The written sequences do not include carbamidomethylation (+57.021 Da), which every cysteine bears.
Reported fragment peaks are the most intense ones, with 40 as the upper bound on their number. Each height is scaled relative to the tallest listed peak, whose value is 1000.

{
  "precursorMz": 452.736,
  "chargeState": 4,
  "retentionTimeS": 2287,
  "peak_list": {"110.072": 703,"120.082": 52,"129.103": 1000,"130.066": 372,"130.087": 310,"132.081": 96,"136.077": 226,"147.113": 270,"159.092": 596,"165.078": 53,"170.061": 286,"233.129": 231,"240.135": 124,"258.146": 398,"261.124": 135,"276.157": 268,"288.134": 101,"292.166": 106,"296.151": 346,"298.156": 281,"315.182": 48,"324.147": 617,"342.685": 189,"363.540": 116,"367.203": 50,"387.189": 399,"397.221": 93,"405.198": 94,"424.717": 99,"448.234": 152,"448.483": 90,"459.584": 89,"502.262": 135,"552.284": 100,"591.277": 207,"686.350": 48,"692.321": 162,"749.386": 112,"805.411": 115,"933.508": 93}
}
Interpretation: HWKPYYKLTWEEK
Est. probability: 99%
Species: Homo sapiens; Order not fixed by the main ion series: H1-W2, K3-Y6
Fragment matches:
mz,ion
110.072,immonium H
129.103,y1-H2O
130.066,y2-NH3(2+)
130.087,y1-NH3
136.077,immonium Y
147.113,y1
159.092,immonium W
233.129,internal-PY-CO
258.146,y2-H2O
261.124,internal-PY
276.157,y2
288.134,internal-TW
292.166,internal-YK
296.151,a2
315.182,internal-WK
324.147,b2
387.189,y3-H2O
405.198,y3
448.234,precursor-H2O(4+)
448.483,precursor-NH3(4+)
502.262,b7(2+)
552.284,internal-KPYY
591.277,y4
692.321,y5
805.411,y6
933.508,y7

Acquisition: Biological source: Homo sapiens. Enzyme: trypsin. The data were collected using HCD fragmentation.